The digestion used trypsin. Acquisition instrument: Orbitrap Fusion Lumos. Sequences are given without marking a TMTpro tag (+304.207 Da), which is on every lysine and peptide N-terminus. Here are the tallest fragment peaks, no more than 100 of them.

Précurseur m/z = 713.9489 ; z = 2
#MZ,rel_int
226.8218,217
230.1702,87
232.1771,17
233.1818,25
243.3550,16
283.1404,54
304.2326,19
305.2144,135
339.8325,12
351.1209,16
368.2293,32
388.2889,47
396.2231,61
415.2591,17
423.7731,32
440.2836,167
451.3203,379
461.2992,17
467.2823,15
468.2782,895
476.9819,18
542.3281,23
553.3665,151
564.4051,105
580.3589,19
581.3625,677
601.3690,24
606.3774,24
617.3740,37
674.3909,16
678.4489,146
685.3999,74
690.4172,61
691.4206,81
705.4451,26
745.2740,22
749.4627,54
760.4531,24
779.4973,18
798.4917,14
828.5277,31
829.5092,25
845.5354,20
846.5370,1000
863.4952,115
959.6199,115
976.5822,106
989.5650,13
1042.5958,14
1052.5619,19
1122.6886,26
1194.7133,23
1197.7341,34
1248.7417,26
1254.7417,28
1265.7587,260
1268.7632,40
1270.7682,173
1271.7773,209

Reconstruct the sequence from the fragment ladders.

Taking the precursor at m/z 713.9489 with its charge of 2+, we get a neutral mass of 1425.883 Da.

y series from the C-terminal end, starting value H2O + H+ (19.018):
y1 451.3203: +432.3025 = K(+304.21)
y2 564.4051: +113.0848 = L/I
y3 678.4489: +114.0438 = N
y5 846.5370: +168.0881 = a mass that would fit A + P
y6 959.6199: +113.0829 = L/I
Difference between MH+ and the last y ion: 467.27 = Y with the terminal +304.21

b-ion ladder, read starting at the N-terminus, from a single proton (1.007):
b1 468.2782: +467.2709 = Y with the terminal +304.21
b2 581.3625: +113.0843 = L/I
b? 863.4952: +282.1327 = unidentified residues
b? 976.5822: +113.0870 = L/I
Gap between the last b ion and the whole peptide (MH+, less water): 432.30 = K(+304.21)

From these steps alone: YL{168.0881}NLK. L is written for L/I.

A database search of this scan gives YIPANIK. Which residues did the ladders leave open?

168.0881 Da is PA, whose residues add up to 168.090.
Peptide mass: 1425.884 Da (calculated).

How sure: fairly high
Ions assigned:
846.5370  y(5)
468.2782  b(1)
581.3625  b(2)
451.3203  y(1)
440.2836  a(1)
553.3665  a(2)
678.4489  y(3)
305.2144  intact tag
959.6199  y(6)
863.4952  b(5)
976.5822  b(6)
564.4051  y(2)
396.2231  int IPAN
283.1404  int PAN
423.7731  y(5)++
829.5092  y(5)-NH3
415.2591  y(5)-NH3++